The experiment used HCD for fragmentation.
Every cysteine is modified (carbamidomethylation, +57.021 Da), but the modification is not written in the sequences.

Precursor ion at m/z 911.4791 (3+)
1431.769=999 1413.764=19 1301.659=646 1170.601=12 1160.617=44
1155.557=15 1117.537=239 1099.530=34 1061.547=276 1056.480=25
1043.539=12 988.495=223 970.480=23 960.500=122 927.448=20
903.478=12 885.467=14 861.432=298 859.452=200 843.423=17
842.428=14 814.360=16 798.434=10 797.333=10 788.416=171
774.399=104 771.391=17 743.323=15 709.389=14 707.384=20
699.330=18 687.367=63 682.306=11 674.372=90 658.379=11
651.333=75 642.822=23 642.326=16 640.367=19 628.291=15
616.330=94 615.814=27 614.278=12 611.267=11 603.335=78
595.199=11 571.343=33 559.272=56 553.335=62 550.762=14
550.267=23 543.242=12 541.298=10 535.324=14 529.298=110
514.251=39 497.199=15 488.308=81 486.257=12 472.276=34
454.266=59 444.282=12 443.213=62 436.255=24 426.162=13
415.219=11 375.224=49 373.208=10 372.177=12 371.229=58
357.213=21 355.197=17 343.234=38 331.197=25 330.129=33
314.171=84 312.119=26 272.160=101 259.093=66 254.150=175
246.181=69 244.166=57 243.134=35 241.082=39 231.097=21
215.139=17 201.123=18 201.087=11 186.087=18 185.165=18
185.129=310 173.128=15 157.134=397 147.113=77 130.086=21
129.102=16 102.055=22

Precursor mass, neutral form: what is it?
2731.415 Da, obtained as 3 × (m/z − 1.00728).

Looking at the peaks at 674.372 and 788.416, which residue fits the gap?
Difference 114.044, in line with asparagine (N) (residue mass 114.043).

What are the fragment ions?
147.113 [y1 +K], 246.181 [y2 +V], 375.224 [y3 +E], 488.308 [y4 +L], 603.335 [y5 +D], 674.372 [y6 +A], 788.416 [y7 +N], 859.452 [y8 +A], 988.495 [y9 +E], 1117.537 [y10 +E], 559.272 [y10++], 615.814 [y11++ +L], 1301.659 [y12 +A], 651.333 [y12++], 1431.769 [b12], 129.102 [y1-H2O], 130.086 [y1-NH3], 357.213 [y3-H2O], 771.391 [y7-NH3], 842.428 [y8-NH3], 970.480 [y9-H2O], 1099.530 [y10-H2O], 550.267 [y10-H2O++], 550.762 [y10-NH3++], 642.326 [y12-H2O++], 642.822 [y12-NH3++], 1413.764 [b12-H2O], 707.384 [b12-H2O++], 1170.601 [b21-H2O++], 157.134 [int(LA-CO)], 185.129 [int(LA)], 186.087 [int(AN)], 201.087 [int(EA)], 215.139 [int(LE-CO)], 231.097 [int(EE-CO)], 241.082 [int(EE-H2O)], 243.134 [int(LE)], 254.150 [int(LAS-H2O)], 259.093 [int(EE)], 272.160 [int(LAS)], 312.119 [int(EEA-H2O)], 314.171 [int(ALE)], 330.129 [int(EEA)], 372.177 [int(LEE)], 443.213 [int(ALEE)], 102.055 [E immonium]

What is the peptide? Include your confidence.
NDRLASYLDKVRALEEANADLEVK (confident)

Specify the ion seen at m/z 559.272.
Peak at m/z 559.272, assigned y10++: the last 10 residues (EEANADLEVK), charge 2+.

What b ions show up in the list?
b12.

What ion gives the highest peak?
The peak at m/z 1431.769 comes from b12, that is, the first 12 residues (NDRLASYLDKVR), charge 1+.